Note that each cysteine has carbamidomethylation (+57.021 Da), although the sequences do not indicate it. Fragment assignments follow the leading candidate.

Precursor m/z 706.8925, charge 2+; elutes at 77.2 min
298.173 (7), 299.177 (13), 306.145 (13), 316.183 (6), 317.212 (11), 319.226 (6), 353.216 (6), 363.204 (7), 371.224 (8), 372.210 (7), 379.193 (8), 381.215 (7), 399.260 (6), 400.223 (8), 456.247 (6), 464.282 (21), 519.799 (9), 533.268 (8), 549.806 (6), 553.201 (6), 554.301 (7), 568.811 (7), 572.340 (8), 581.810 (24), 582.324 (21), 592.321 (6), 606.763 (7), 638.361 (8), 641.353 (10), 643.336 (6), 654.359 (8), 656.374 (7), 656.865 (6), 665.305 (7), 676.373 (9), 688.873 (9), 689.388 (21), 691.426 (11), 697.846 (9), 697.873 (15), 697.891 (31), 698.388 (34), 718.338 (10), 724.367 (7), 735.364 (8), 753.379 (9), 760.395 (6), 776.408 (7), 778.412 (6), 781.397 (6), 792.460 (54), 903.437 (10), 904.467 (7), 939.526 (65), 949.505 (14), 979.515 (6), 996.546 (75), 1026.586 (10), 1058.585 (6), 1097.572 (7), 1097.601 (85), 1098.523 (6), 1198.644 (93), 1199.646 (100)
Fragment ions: 1199.65 y11 iso1 | 1198.64 y11 | 1097.60 y10 | 996.55 y9 | 939.53 y8 | 792.46 y7 | 698.39 prec-NH3++ | 697.89 prec-H2O++ | 464.28 y4 | 949.51 b9 | 306.15 internal TGF | 691.43 y6 | 298.17 b3-H2O | 656.37 y12++ | 316.18 b3 | 456.25 b5-H2O | 979.52 y9-NH3
Sequence: TLTTGFTNLFLGK (very strong, 99%)
Elemental formula: C66H105N15O19
Theoretical neutral mass: 1411.7711 Da
Precursor error: -0.5 ppm
Explained intensity: 60%
Cleavages seen: 8 of 12
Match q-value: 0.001
Cleavage: one end was not made by the enzyme
Order not shown by the fragments: N8-L9, F10-K13

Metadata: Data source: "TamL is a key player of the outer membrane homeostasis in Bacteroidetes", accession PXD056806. Species of origin: Flavobacterium johnsoniae. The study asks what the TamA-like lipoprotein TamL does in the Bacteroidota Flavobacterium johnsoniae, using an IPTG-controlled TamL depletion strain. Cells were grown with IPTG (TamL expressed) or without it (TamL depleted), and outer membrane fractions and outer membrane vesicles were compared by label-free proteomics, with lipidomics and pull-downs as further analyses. Experimental condition: medium: CYE medium. The protease used was trypsin. Spectra from timsTOF Pro.